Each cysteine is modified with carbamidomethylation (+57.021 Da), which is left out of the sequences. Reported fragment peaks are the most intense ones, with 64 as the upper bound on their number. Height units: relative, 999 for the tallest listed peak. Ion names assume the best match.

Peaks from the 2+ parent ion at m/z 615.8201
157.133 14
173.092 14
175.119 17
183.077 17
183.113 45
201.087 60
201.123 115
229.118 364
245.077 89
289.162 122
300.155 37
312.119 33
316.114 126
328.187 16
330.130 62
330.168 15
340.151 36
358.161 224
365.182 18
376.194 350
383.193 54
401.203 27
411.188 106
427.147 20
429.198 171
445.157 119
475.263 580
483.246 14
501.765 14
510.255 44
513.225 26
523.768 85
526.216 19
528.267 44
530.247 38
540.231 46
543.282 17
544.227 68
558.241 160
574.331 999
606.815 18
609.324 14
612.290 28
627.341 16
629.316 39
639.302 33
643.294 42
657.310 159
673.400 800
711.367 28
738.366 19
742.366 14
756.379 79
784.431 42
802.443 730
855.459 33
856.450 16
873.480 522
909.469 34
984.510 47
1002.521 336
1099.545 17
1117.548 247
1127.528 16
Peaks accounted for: 175.119 = y1, 289.162 = y3, 376.194 = y4, 475.263 = y5, 574.331 = y6, 673.400 = y7, 802.443 = y8, 873.480 = y9, 1002.521 = y10, 501.765 = y10(2+), 1117.548 = y11, 229.118 = b2, 358.161 = b3, 429.198 = b4, 558.241 = b5, 657.310 = b6, 756.379 = b7, 784.431 = y8-18, 856.450 = y9-17, 984.510 = y10-18, 1099.545 = y11-18, 340.151 = b3-18, 411.188 = b4-18, 540.231 = b5-18, 639.302 = b6-18, 738.366 = b7-18, 201.123 = a2, 330.168 = a3, 401.203 = a4, 530.247 = a5, 629.316 = a6, 606.815 = prec-18(2+), 173.092 = EA-28 internal, 183.077 = EA-18 internal, 201.087 = EA internal, 245.077 = DE internal, 300.155 = AEV internal, 312.119 = EAE-18 internal, 316.114 = DEA internal, 328.187 = EVV internal, 330.130 = EAE internal, 445.157 = DEAE internal
Interpretation: LDEAEVVVSGGR
Certainty: very high
Alternative assignments: n/a
Elemental formula: C51H87N15O20 | Calculated monoisotopic mass: 1229.6252 Da | Share of listed intensity explained: 91% | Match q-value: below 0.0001 | Protein match: Electron transfer flavoprotein subunit alpha (etfA, A0A0D8FSW0) | Protein positions: 199-210 | Taxon: Ferrimicrobium acidiphilum

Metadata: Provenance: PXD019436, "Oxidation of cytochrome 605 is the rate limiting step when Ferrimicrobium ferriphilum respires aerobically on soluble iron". Sample species: Ferrimicrobium acidiphilum DSM 19497. Recorded for this sample: strain: DSM 19497; material: cells. Peptides were generated by digestion with trypsin. Which instrument and fragmentation? Orbitrap Fusion and HCD.